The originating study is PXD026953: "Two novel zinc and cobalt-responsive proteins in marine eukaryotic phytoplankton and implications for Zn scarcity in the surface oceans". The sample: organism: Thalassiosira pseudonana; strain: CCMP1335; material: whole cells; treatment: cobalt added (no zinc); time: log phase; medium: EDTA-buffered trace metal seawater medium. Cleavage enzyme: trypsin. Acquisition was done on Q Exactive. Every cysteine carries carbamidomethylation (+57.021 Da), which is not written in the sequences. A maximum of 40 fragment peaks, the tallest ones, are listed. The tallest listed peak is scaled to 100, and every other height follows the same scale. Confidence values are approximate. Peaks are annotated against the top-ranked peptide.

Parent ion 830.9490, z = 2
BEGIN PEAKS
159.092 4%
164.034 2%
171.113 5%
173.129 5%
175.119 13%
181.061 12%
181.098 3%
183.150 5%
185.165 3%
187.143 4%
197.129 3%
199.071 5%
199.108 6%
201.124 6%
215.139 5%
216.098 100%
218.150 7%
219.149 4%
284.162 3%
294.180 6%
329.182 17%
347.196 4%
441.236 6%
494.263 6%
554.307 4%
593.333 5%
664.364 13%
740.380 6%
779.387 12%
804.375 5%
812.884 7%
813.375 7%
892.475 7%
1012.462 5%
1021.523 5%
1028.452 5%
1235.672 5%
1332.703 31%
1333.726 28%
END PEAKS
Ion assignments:
int(AV)	171.113
int(PT-H2O)	181.098
int(TL-CO)	187.143
int(TL-H2O)	197.129
b2-NH3	199.071
int(PT)	199.108
y2-NH3	201.124
int(TL)	215.139
b2	216.098
y2	218.150
b3	329.182
y3	347.196
int(PTLE)	441.236
y4	494.263
y5	593.333
y6	664.364
y7	779.387
y8	892.475
y9	1021.523
y11	1235.672
y12	1332.703
Best match: SQLPTLELDAVFEAK
Reliability: 90%
Other contenders: none close
Formula: C75H121N17O25 | Share of listed intensity explained: 67% | Bond coverage: 11 of 14 | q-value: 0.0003 | Residues the ladder does not order: S1-Q2, T5-L6, A14-K15